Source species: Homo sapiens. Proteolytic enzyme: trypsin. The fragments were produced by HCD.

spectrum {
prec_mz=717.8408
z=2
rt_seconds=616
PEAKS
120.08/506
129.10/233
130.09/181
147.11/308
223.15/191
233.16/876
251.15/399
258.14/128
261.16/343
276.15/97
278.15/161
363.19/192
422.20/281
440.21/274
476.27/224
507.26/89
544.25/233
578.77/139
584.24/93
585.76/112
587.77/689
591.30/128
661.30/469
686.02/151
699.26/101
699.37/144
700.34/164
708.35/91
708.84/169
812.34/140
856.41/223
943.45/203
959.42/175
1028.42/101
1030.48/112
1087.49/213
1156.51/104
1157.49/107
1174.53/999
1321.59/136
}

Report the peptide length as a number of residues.
13 residues long.

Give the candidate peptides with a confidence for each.
IFSGSSHQDLSQ[Deamidated]K
How sure: very strong, 99%

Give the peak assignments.
120.08: immonium F | 129.10: y1-H2O | 130.09: y1-NH3 | 147.11: y1 | 233.16: a2 | 258.14: y2-H2O | 261.16: b2 | 276.15: y2 | 363.19: y3 | 476.27: y4 | 544.25: y10++ | 578.77: y11-H2O++ | 587.77: y11++ | 591.30: y5 | 661.30: y12++ | 856.41: y7 | 943.45: y8 | 959.42: b9 | 1030.48: y9 | 1087.49: y10 | 1156.51: y11-H2O | 1157.49: y11-NH3 | 1174.53: y11 | 1321.59: y12

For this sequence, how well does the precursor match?
A theoretical m/z of 717.8466 puts the error at -8.1 ppm.